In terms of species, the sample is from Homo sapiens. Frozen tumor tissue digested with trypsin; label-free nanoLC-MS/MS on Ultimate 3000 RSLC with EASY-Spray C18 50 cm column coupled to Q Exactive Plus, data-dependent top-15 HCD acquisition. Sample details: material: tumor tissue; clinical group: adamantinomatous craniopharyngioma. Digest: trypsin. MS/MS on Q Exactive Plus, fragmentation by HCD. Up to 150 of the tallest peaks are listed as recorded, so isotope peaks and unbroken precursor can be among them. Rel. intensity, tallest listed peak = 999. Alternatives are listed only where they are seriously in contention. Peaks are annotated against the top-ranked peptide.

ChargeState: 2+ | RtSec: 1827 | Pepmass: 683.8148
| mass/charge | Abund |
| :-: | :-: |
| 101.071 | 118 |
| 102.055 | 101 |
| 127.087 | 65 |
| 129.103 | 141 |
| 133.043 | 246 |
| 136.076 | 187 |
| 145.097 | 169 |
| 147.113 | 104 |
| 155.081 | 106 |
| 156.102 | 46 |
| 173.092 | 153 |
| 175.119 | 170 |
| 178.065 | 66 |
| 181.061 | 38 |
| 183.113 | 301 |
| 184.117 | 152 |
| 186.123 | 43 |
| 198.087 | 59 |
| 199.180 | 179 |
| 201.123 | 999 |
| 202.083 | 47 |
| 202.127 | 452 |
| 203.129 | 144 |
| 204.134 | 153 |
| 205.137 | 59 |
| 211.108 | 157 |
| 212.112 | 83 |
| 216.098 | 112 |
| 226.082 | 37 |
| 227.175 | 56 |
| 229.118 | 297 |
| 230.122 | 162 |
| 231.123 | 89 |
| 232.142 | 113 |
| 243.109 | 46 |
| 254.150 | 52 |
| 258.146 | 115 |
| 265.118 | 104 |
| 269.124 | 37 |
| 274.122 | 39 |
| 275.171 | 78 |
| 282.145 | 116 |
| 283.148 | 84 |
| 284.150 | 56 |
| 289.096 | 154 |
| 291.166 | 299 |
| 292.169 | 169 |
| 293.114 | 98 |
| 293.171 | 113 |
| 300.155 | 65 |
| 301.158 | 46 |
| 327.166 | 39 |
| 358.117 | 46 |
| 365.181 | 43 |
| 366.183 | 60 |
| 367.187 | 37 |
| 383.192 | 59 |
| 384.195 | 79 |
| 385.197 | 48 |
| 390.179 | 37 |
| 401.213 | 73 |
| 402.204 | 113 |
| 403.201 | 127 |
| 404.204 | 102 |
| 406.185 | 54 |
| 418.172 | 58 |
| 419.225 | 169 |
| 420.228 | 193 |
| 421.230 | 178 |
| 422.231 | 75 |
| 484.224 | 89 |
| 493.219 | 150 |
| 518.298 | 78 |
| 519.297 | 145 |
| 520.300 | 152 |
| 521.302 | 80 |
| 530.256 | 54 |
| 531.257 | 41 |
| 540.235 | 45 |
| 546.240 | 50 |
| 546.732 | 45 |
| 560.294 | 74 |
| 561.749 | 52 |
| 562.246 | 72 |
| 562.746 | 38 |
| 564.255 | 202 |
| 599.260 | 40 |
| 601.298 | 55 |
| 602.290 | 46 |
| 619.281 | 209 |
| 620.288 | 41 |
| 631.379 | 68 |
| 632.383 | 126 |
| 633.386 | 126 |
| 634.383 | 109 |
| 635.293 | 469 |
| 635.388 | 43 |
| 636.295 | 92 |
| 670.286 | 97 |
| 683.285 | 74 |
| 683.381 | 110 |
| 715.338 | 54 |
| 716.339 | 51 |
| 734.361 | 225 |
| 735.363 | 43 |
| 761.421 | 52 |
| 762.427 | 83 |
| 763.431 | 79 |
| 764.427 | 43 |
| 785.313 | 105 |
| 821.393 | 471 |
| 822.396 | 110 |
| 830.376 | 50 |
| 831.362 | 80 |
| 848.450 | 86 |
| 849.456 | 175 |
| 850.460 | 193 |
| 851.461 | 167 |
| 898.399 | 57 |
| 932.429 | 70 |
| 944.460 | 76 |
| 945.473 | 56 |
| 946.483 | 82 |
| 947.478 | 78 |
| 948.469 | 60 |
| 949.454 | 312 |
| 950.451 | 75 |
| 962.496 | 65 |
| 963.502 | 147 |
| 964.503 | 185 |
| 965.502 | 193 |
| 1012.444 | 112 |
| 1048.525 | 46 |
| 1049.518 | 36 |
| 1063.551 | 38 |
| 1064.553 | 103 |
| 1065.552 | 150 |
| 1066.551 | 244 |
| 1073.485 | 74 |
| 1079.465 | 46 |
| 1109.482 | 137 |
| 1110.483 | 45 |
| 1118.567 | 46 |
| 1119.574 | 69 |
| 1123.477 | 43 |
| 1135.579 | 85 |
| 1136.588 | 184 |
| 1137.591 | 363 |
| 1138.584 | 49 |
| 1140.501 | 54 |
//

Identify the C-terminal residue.
Arginine, symbol R.

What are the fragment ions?
y1 +R (175.12) | y3 +C(+57.02)A (406.19) | y4 +S (493.22) | y5 +A (564.26) | y6 +A (635.29) | y7 +V (734.36) | y8 +S (821.39) | y9 +Q (949.45) | y10 +C(+57.02) (1109.48) | b3 +SGL (258.15) | b4 +C(+57.02) (418.17) | b5 +Q (546.24) | y9-NH3 (932.43) | y10-NH3 2+ (546.73) | a4 (390.18) | Imm-Q (101.07) | Imm-C(cam) (133.04) | y6 isotope (636.30) | y7 isotope (735.36) | y8 isotope (822.40) | y9 isotope (950.45) | y10 isotope (1110.48)

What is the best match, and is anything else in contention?
SGLC(+57.02)QSVAASC(+57.02)AR (99%)

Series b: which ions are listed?
b3, b4 and b5.

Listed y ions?
y1, y3, y4, y5, y6, y7, y8, y9 and y10.

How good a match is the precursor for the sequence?
A theoretical m/z of 683.8137 puts the error at +1.6 ppm.

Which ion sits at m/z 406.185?
mz=406.185; ion=y3; description=the last 3 residues (CAR), charge 1+